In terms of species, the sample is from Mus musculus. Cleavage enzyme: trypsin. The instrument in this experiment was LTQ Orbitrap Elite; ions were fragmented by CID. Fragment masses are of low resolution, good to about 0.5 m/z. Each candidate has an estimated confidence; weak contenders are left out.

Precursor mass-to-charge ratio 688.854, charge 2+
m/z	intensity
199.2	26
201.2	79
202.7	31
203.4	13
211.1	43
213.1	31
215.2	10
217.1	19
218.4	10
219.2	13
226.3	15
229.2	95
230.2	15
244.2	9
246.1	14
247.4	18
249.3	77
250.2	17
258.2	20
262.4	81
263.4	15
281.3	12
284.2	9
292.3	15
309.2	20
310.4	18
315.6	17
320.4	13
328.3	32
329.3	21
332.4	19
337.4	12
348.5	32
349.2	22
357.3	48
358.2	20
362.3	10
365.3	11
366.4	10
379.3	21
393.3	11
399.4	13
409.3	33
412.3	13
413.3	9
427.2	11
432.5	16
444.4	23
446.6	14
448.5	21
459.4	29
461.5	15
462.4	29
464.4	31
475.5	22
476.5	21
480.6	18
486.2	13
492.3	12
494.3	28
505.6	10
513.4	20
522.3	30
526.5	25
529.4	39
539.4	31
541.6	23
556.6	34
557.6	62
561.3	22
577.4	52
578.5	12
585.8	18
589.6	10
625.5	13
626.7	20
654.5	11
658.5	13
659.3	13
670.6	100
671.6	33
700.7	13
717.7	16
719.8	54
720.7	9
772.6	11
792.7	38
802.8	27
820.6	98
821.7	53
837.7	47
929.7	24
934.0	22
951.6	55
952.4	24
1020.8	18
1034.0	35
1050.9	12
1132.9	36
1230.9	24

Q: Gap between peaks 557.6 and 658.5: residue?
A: The gap equals 100.9 and corresponds to threonine (T), which has a residue mass of 101.0.

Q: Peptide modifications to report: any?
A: No, nothing to report.

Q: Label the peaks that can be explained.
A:
| m/z | ion |
|---|---|
| 459.4 | y3 +HFR |
| 556.6 | y4 +P |
| 719.8 | y5 +Y |
| 820.6 | y6 +T |
| 1020.8 | y8 +SL |
| 229.2 | b2 +VE |
| 357.3 | b3 +Q |
| 444.4 | b4 +S |
| 557.6 | b5 +L |
| 658.5 | b6 +T |
| 201.2 | a2 |
| 720.7 | y5 isotope |

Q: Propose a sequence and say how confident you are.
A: VEQSLTYPHFR
ID confidence: 98%

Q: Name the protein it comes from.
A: Alpha-1-antitrypsin 1-6 (Serpina1f, Q9DCQ7), residues 282 to 292.

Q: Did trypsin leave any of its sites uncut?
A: No missed sites.

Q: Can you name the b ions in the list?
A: b2, b3, b4, b5 and b6.

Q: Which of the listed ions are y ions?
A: y3, y4, y5, y6 and y8.